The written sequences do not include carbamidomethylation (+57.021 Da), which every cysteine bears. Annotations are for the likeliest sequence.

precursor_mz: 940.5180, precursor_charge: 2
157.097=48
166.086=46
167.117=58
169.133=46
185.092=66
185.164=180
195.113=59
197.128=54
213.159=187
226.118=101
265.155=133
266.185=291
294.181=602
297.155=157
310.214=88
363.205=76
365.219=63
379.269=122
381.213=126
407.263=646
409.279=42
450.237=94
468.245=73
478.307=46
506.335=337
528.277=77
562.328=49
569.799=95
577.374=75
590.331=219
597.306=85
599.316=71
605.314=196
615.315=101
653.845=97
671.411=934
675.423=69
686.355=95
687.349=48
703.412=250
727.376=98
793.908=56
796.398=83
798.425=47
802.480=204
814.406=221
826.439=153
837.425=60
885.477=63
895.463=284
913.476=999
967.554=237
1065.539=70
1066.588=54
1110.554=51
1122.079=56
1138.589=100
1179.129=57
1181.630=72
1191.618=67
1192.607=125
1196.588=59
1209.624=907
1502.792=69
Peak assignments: y(1) +F 166.086 | y(2) +V 265.155 | y(6) 671.411 | y(9) +PQA 967.554 | b(2) +SP 185.092 | b(5) +PSV 468.245 | b(6) +F 615.315 | b(7) +A 686.355 | b(8) +Q 814.406 | b(9) +V 913.476 | b(11) +PQ 1138.589 | b(12) +A 1209.624 | b(15) +PPV 1502.792 | b(5)-H2O 450.237 | b(6)-H2O 597.306 | b(8)-H2O 796.398 | b(9)-H2O 895.463 | b(12)-H2O 1191.618 | b(12)-NH3 1192.607 | a(2) 157.097 | a(9) 885.477 | a(12) 1181.630 | internal PP-CO 167.117 | internal VP-CO 169.133 | internal VL-CO 185.164 | internal PP 195.113 | internal VP 197.128 | internal VL 213.159 | internal PQ 226.118 | internal PPV 294.181 | internal PQA 297.155 | internal PVL 310.214 | internal APPV 365.219 | internal PPSV 381.213 | internal PPVL 407.263 | internal PVLV 409.279 | internal PPVLV 506.335 | internal PPSVF 528.277 | internal PQAPPV 590.331 | internal PPSVFA 599.316
Possible sequences:
1) SPPSVFAQVPQAPPVLVF	high, 95%
Theoretical neutral mass: 1879.0244 Da
Mass error: -1.6 ppm
Matched intensity: 77%
Bond coverage: 11 of 17
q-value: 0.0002
Termini: one end was not made by the enzyme
Order not shown by the fragments: S1-P2, P3-V5, P10-Q11, P13-V15

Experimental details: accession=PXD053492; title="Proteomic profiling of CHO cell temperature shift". The sample under study is from Cricetulus griseus. Enzyme used for proteolysis: trypsin. Fragmentation was carried out by HCD, with Orbitrap Eclipse as the instrument.